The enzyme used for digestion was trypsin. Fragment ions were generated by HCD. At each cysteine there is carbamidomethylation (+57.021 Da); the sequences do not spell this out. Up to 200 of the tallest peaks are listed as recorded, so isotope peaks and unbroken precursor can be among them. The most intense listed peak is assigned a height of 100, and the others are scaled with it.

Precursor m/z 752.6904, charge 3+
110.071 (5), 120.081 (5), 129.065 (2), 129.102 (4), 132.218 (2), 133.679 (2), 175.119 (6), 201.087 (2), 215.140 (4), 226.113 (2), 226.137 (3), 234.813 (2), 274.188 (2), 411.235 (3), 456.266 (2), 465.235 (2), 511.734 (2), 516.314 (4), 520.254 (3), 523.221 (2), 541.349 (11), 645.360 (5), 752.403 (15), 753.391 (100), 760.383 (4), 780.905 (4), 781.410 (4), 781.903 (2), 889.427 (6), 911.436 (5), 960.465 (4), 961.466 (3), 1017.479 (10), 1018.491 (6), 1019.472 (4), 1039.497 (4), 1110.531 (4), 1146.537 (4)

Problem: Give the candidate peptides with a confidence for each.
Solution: WLRPEDGGQAEGAEDELEVR
Posterior probability: 99%

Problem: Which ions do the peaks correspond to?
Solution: internal GA 129.065; y1 175.119; internal AE 201.087; y2 274.188; b3 456.266; b9-NH3++ 511.734; y4 516.314; b9++ 520.254; y5 645.360; y6 760.383; y7 889.427; b8 911.436; y8 960.465; y8 isotope 961.466; y9 1017.479; b9 1039.497; b10 1110.531; y10 1146.537

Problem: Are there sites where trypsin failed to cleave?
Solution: Zero missed sites.

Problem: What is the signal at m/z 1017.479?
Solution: For m/z 1017.479, the assignment is y9: the last 9 residues (GAEDELEVR), charge 1+.

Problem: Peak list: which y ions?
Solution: y1, y2, y4, y5, y6, y7, y8, y9 and y10.

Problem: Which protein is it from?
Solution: Appetite-regulating hormone (GHRL, Q9UBU3), residues 56 to 75.